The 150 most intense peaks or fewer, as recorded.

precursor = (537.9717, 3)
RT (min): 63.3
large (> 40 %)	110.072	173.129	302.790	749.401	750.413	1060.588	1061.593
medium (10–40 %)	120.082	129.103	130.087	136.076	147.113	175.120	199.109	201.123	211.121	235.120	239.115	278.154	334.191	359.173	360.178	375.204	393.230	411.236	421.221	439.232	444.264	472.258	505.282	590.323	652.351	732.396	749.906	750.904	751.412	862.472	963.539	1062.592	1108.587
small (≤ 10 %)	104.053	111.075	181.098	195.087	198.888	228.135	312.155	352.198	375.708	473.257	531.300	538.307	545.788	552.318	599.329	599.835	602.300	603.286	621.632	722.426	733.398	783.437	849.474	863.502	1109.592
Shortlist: {"ISLTHPTIPFNLMK": "99%"}
Elemental formula: C75H122N18O19S
Calculated mass: 1610.8854 Da
Intensity explained: 78%
Residues whose order the peaks leave open: I1-S2, L3-T4, N11-L12
Marked peaks: 104.053 -> immonium M | 110.072 -> immonium H | 111.075 -> immonium H isotope | 120.082 -> immonium F | 129.103 -> y1-H2O | 130.087 -> y1-NH3 | 147.113 -> y1 | 173.129 -> a2 | 181.098 -> internal PT-H2O | 199.109 -> internal PT | 201.123 -> b2 | 211.121 -> internal TH-CO | 228.135 -> internal NL | 235.120 -> internal HP | 239.115 -> internal TH | 278.154 -> y2 | 334.191 -> internal LTH-H2O | 352.198 -> internal LTH | 359.173 -> internal PFN | 360.178 -> internal PFN isotope | 375.204 -> y6++ | 375.708 -> y6++ isotope | 439.232 -> internal SLTH | 472.258 -> internal IPFN | 473.257 -> internal IPFN isotope | 505.282 -> y4 | 552.318 -> b5 | 590.323 -> y10-H2O++ | 599.329 -> y10++ | 599.835 -> y10++ isotope | 652.351 -> y5 | 722.426 -> a7 | 732.396 -> b7-H2O | 733.398 -> b7-H2O isotope | 749.401 -> y6 | 750.413 -> b7 | 751.412 -> b7 isotope | 863.502 -> b8 | 963.539 -> y8 | 1060.588 -> y9 | 1061.593 -> y9 isotope | 1062.592 -> y9 2nd isotope

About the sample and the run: The study's record names Mus musculus and Rattus norvegicus. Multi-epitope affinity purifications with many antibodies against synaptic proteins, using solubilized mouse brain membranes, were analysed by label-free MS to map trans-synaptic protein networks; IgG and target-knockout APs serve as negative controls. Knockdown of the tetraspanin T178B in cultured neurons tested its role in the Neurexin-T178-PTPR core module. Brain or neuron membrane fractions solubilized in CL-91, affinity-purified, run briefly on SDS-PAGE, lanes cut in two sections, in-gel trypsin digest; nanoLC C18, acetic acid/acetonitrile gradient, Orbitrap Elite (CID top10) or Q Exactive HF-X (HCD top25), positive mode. Enzyme: trypsin. The method of fragmentation was HCD.